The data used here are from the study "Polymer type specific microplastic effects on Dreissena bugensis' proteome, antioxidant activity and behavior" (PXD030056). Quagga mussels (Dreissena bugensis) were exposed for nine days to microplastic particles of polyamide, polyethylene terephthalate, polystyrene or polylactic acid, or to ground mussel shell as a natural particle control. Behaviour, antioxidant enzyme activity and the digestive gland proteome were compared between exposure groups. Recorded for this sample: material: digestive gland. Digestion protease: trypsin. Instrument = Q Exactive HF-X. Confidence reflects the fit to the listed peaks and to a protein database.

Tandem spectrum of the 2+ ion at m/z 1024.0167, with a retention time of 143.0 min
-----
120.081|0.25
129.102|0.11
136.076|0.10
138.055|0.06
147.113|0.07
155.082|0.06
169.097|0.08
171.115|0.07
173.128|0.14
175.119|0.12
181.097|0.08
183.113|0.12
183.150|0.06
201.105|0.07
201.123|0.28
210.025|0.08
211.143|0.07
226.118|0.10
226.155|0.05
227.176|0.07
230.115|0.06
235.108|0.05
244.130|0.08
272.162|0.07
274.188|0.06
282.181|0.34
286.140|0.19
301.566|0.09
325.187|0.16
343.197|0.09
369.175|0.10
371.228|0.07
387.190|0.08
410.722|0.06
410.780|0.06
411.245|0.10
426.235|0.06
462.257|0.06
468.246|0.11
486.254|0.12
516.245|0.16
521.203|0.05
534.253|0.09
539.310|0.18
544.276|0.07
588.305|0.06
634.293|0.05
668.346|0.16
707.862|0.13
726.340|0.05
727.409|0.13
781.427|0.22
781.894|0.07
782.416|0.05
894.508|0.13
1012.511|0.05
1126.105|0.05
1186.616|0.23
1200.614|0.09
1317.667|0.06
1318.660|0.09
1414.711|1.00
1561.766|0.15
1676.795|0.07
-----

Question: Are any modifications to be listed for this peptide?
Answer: No modification to report.

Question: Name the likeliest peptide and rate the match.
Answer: VTVADFPMYELLDQHIR (almost certain, 99%)

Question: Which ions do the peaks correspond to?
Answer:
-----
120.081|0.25 immonium F
129.102|0.11 ?
136.076|0.10 immonium Y
138.055|0.06 ?
147.113|0.07 ?
155.082|0.06 ?
169.097|0.08 ?
171.115|0.07 ?
173.128|0.14 a2
175.119|0.12 y1
181.097|0.08 ?
183.113|0.12 b2-H2O
183.150|0.06 ?
201.105|0.07 ?
201.123|0.28 b2
210.025|0.08 ?
211.143|0.07 ?
226.118|0.10 ?
226.155|0.05 ?
227.176|0.07 internal LL
230.115|0.06 ?
235.108|0.05 ?
244.130|0.08 ?
272.162|0.07 internal TVA
274.188|0.06 ?
282.181|0.34 b3-H2O
286.140|0.19 internal VAD
301.566|0.09 ?
325.187|0.16 ?
343.197|0.09 ?
369.175|0.10 ?
371.228|0.07 b4
387.190|0.08 ?
410.722|0.06 ?
410.780|0.06 ?
411.245|0.10 ?
426.235|0.06 ?
462.257|0.06 ?
468.246|0.11 b5-H2O
486.254|0.12 b5
516.245|0.16 ?
521.203|0.05 internal PMYE
534.253|0.09 ?
539.310|0.18 ?
544.276|0.07 ?
588.305|0.06 ?
634.293|0.05 internal PMYEL
668.346|0.16 y5
707.862|0.13 y11++
726.340|0.05 ?
727.409|0.13 ?
781.427|0.22 y6
781.894|0.07 ?
782.416|0.05 ?
894.508|0.13 y7
1012.511|0.05 ?
1126.105|0.05 ?
1186.616|0.23 y9
1200.614|0.09 ?
1317.667|0.06 y10
1318.660|0.09 y10 M+1
1414.711|1.00 y11
1561.766|0.15 y12
1676.795|0.07 y13
-----

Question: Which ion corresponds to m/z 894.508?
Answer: The peak at m/z 894.508 belongs to y7, i.e. the last 7 residues (LLDQHIR), charge 1+.

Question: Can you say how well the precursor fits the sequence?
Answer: A theoretical m/z of 1024.0195 puts the error at -2.7 ppm.

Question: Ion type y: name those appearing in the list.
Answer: y1, y5, y6, y7, y9, y10, y11, y12 and y13.

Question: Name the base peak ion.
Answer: The signal at m/z 1414.711 corresponds to y11, namely the last 11 residues (PMYELLDQHIR), charge 1+.